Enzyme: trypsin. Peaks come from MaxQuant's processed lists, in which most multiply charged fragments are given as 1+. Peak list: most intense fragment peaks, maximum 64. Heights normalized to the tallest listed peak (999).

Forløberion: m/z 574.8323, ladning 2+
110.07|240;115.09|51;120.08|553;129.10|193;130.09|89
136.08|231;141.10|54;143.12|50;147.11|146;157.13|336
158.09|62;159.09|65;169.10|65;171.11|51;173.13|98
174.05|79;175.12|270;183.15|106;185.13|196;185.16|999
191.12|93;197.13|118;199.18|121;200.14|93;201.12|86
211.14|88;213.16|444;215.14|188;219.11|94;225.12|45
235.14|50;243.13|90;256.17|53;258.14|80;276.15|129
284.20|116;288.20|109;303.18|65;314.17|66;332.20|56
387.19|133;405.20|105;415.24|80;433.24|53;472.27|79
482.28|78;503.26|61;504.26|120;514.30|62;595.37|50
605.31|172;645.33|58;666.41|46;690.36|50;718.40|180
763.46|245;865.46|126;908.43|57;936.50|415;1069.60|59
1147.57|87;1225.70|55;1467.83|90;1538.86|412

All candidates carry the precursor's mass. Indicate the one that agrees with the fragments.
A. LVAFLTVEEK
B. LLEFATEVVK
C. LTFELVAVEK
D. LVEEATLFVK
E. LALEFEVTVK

(A)

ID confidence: near certain, 99%
Fragment matches: Imm-F 120.08; y1-H2O 129.10; y1-NH3 130.09; VA-CO internal 143.12; y1 147.11; VA internal 171.11; TV-CO internal 173.13; a2 185.16; AF-CO internal 191.12; LT-H2O internal 197.13; TV internal 201.12; b2 213.16; LT internal 215.14; AF internal 219.11; y2-H2O 258.14; y2 276.15; b3 284.20; AFL internal 332.20; y3-H2O 387.19; y3 405.20; AFLT internal 433.24; y4 504.26; y5 605.31; y6 718.40; y7 865.46; y8 936.50